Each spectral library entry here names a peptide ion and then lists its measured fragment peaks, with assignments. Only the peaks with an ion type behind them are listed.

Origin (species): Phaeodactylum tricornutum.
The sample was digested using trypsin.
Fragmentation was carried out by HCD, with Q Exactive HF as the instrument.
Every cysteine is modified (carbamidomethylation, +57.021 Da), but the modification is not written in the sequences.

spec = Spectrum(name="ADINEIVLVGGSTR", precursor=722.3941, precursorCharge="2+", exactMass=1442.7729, productMz=[102.055,175.119,187.071,259.140,300.155,346.178,357.177,470.260,477.245,543.241,576.312,689.396,788.462,901.544,1030.586,1144.622], height=[97,913,193,423,999,346,361,331,682,186,401,659,913,489,163,320], ion=["imm(E)","y(1)+","b(2)+","y(2)-NH3+","b(3)+","y(3)-NH3+","int. INE","int. INEI","y(5)+","b(5)+","y(6)+","y(7)+","y(8)+","y(9)+","y(10)+","y(11)+"])
Conf.: secure, 99%

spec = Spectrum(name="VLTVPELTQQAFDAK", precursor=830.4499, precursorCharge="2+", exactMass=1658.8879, productMz=[101.071,120.081,129.102,130.086,147.113,169.133,185.165,197.128,199.107,201.123,213.159,215.139,218.149,227.102,230.113,296.196,314.207,333.176,334.138,340.186,358.171,395.265,429.207,441.234,480.245,551.281,569.295,624.319,661.325,662.316,679.341,697.350,789.383,790.376,807.398,908.446,1021.530,1150.571,1229.610,1230.607,1247.625], height=[26,34,58,28,50,14,395,91,91,36,566,80,136,250,32,999,428,58,27,144,34,124,40,58,71,147,55,62,32,64,115,67,26,47,78,116,107,44,26,40,470], ion=["imm(Q)","imm(F)","y(1)-H2O+","y(1)-NH3+","y(1)+","int. VP-CO","a(2)+","int. VP","int. PE-CO","y(2)-NH3+","b(2)+","int. LT","y(2)+","int. PE","int. TQ","b(3)-H2O+","b(3)+","y(3)+","int. AFD","int. PEL","int. TQQ","b(4)-H2O+","int. TQQA","int. PELT","y(4)+","y(5)+","int. PELTQ","y(11)++","y(6)-H2O+","y(6)-NH3+","y(6)+","int. PELTQQ","y(7)-H2O+","y(7)-NH3+","y(7)+","y(8)+","y(9)+","y(10)+","y(11)-H2O+","y(11)-NH3+","y(11)+"])
Conf.: secure, 99%

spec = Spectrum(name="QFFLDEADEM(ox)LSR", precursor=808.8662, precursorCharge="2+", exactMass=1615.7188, productMz=[101.071,120.081,175.119,245.127,248.139,258.125,262.151,276.134,376.187,405.190,406.178,423.204,587.315,633.302,651.309,702.338,766.335,773.376,837.365,902.414,948.407,1017.446,1081.436], height=[47,999,157,39,338,207,46,127,62,122,183,183,182,58,109,117,116,146,51,186,38,319,110], ion=["a(1)+","imm(F)","y(1)+","y(2)-NH3+","a(2)+","b(2)-H2O+","y(2)+","b(2)+","int. FLD","b(3)-H2O+","b(3)-NH3+","b(3)+","y(5)-CH4SO+","b(5)-H2O+","b(5)+","y(6)-CH4SO+","y(6)+","y(7)-CH4SO+","y(7)+","y(8)-CH4SO+","b(8)-H2O+","y(9)-CH4SO+","y(9)+"])
Conf.: secure, 99%